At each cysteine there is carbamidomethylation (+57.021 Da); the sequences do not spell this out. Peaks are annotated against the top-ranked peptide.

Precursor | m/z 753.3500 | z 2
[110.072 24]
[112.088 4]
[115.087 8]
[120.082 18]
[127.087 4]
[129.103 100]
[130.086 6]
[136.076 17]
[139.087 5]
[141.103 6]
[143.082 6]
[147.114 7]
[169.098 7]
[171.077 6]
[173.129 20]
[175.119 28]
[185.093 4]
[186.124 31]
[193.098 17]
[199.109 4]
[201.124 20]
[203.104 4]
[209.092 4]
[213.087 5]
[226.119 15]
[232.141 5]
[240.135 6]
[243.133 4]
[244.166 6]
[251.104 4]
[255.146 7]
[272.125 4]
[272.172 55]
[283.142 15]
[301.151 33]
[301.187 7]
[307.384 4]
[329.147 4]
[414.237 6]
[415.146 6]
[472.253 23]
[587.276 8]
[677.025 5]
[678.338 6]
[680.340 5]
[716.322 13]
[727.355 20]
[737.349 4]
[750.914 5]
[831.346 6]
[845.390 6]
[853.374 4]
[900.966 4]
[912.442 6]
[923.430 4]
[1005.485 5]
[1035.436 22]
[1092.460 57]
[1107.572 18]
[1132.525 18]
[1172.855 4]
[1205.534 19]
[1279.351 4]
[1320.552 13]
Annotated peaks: 175.119 -> y1 +R, 272.172 -> y2 +P, 472.253 -> y4 +AE, 587.276 -> y5 +D, 716.322 -> y6 +E, 831.346 -> y7 +D, 1035.436 -> y9 +GF, 1092.460 -> y10 +G, 1205.534 -> y11 +L, 1320.552 -> y12 +D, 186.124 -> b2 +GK, 301.151 -> b3 +D, 414.237 -> b4 +L, 255.146 -> y2-NH3, 169.098 -> b2-NH3, 283.142 -> b3-H2O, 112.088 -> R-NH3 immonium, 120.082 -> F immonium
First choice: GKDLGGFDEDAEPR
P(correct): 0.99
Mods: none; Molecular formula: C63H96N18O25; Monoisotopic mass: 1504.6794 Da; Precursor mass error: +4.0 ppm; Bonds covered: 10 of 13; Protein's organism: Homo sapiens; Neutral mass: 1504.685 Da

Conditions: Sampled organism(s): Homo sapiens. Sample details: material: colon mucosa biopsy (sigmoid); clinical group: healthy control; method: nanoLC C18, Q Exactive Plus, positive DDA, label-free. The fragments were produced by HCD.